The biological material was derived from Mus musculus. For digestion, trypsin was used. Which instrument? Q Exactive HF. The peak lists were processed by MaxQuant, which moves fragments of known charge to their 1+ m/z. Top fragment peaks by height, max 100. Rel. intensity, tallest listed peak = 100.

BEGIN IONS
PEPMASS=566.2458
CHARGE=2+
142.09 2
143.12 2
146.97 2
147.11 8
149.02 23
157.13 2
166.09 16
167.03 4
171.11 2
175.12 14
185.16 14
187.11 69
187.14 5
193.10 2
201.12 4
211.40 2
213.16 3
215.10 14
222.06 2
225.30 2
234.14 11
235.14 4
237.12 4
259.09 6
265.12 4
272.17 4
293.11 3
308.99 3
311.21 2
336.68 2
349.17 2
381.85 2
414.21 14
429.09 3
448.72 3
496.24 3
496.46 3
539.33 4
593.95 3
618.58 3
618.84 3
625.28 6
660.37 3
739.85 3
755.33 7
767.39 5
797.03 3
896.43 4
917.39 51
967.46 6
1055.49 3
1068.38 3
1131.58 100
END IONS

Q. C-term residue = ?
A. Lysine, i.e. K.

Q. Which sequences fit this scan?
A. DVYEEFDSK (secure)

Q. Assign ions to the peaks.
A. y1 +K at 147.11 | y2 +S at 234.14 | y3 +D at 349.17 | y4 +F at 496.24 | y5 +E at 625.28 | y7 +YE at 917.39 | b2 +DV at 215.10 | a2 at 187.11

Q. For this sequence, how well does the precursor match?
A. m/z calculated: 566.2457. Resulting error: +0.2 ppm.

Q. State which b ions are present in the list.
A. b2.

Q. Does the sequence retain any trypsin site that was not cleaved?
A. Zero missed sites.

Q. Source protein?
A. DNA polymerase alpha catalytic subunit (Pola1, P33609), residues 416 to 424.